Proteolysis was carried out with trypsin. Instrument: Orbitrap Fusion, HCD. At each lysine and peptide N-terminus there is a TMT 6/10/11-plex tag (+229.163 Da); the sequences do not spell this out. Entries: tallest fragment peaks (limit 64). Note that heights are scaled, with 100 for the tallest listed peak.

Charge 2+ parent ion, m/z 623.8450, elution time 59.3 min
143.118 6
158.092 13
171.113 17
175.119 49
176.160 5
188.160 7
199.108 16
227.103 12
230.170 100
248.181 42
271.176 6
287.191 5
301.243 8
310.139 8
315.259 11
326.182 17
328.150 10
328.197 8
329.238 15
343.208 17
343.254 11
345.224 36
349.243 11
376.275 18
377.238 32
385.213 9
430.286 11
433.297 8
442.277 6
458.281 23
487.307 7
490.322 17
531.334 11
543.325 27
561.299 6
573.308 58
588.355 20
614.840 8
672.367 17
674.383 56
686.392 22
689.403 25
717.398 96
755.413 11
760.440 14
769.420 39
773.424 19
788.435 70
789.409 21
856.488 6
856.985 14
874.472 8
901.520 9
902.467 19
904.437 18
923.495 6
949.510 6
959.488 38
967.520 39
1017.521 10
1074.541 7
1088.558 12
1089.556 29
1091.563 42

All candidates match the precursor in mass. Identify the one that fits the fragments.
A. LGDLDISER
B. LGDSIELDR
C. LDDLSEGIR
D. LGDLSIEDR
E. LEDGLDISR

LDDLSEGIR (C). Count of matched b and y ions: 4 for A, 3 for B, 13 for C, 3 for D and 3 for E.

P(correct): 0.99
Assigned peaks: 230.170: intact tag | 573.308: b3 | 674.383: y6 | 175.119: y1 | 959.488: b7 | 345.224: y3 | 458.281: b2 | 686.392: b4 | 789.409: y7 | 902.467: b6 | 773.424: b5 | 904.437: y8 | 158.092: y1-NH3 | 343.254: b1 | 315.259: a1 | 755.413: b5-H2O | 430.286: a2 | 328.197: y3-NH3 | 874.472: a6 | 614.840: p-H2O^2 | 561.299: y5 | 271.176: y2-NH3
Probably co-isolated: VTTGEAIPTPETVPAR, 3+, precursor 623.35. Ions: 343.208: y3 | 442.277: y4 | 531.334: b3 | 543.325: y5 | 588.355: b4 | 672.367: y6 | 717.398: b5 | 769.420: y7 | 788.435: b6 | 901.520: b7 | 967.520: y9